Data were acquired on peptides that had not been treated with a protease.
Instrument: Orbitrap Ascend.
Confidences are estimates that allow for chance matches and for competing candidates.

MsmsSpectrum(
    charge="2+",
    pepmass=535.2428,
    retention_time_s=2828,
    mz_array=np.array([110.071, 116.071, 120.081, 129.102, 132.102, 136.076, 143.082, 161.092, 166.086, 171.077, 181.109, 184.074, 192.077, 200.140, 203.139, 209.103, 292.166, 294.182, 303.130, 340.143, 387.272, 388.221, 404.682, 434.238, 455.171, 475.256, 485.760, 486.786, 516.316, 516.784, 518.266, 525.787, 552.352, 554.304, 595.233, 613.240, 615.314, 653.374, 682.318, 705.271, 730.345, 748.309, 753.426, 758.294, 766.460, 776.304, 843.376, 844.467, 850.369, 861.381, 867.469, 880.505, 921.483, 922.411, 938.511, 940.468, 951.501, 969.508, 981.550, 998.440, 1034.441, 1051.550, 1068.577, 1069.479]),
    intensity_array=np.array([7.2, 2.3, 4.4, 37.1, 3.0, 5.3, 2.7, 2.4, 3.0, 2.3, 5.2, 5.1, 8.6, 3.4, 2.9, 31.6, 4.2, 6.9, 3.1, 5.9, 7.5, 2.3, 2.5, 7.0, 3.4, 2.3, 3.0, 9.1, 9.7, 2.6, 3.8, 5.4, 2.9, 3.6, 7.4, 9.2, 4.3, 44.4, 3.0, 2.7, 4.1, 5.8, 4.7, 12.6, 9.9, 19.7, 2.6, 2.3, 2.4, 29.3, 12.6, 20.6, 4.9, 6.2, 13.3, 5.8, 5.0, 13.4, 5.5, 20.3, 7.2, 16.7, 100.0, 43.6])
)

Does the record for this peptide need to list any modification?
None to report.

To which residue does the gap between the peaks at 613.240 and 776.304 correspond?
With a residue mass of 163.063, tyrosine (Y) matches the gap of 163.064.

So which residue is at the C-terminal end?
F, phenylalanine.

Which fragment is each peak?
y(1) at 166.09 | y(2) at 294.18 | y(5) at 615.31 | y(6) at 730.35 | y(7) at 861.38 | y(8) at 998.44 | b(2) at 209.10 | b(3) at 340.14 | b(4) at 455.17 | b(6) at 613.24 | b(7) at 776.30 | y(7)-H2O at 843.38 | b(6)-H2O at 595.23 | b(7)-H2O at 758.29 | a(2) at 181.11 | a(7) at 748.31 | parent at 1069.48 | imm(H) at 110.07 | imm(F) at 120.08 | imm(Y) at 136.08

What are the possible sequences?
* AHMDGTYKF | secure
Probable second peptide in the scan: STNIHELRV (2+), giving b(3) at 303.13 | y(3) at 387.27 | y(4) at 516.32 | y(5) at 653.37 | b(6) at 682.32 | y(6) at 766.46 | y(7) at 880.51 | b(8) at 951.50 | y(8) at 981.55